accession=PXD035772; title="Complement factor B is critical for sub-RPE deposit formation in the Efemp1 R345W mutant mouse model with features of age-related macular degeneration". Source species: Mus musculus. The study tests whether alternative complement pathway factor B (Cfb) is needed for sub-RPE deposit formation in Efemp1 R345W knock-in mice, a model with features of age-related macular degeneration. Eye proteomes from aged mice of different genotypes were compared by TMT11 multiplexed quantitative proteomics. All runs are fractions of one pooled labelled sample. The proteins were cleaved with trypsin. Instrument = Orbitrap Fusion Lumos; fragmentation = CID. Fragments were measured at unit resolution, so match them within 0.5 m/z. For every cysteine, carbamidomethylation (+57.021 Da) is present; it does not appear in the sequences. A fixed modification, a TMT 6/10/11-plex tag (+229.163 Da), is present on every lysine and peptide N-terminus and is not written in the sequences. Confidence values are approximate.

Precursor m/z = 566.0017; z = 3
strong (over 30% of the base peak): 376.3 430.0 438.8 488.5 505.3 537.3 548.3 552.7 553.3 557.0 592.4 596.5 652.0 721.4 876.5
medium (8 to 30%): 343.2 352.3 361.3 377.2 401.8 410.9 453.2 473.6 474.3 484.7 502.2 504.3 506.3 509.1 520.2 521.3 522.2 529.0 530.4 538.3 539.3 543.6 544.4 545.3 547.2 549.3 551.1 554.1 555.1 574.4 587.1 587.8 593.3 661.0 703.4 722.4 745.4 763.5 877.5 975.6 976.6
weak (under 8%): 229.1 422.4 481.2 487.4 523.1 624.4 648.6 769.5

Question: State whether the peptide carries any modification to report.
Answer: No, there is none to report.

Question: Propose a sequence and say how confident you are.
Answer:
1) YILGSIVESEK, 0.99

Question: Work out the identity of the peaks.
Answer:
- 488.5: b7(2+)
- 376.3: y1
- 592.4: y3
- 552.7: b8(2+)
- 652.0: b10-18(2+)
- 876.5: b6
- 430.0: b6-18(2+)
- 505.3: y2
- 438.8: b6(2+)
- 721.4: y4
- 596.5: b9(2+)
- 703.4: y4-18
- 975.6: b7
- 661.0: b10(2+)
- 877.5: b6 M+1
- 410.9: y5(2+)
- 763.5: b5
- 593.3: y3 M+1
- 377.2: y1 M+1
- 976.6: b7 M+1
- 722.4: y4 M+1
- 745.4: b5-18
- 361.3: y4(2+)
- 487.4: y2-18

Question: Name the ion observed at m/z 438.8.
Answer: At m/z 438.8 the ion is b6(2+), which denotes the first 6 residues (YILGSI), charge 2+.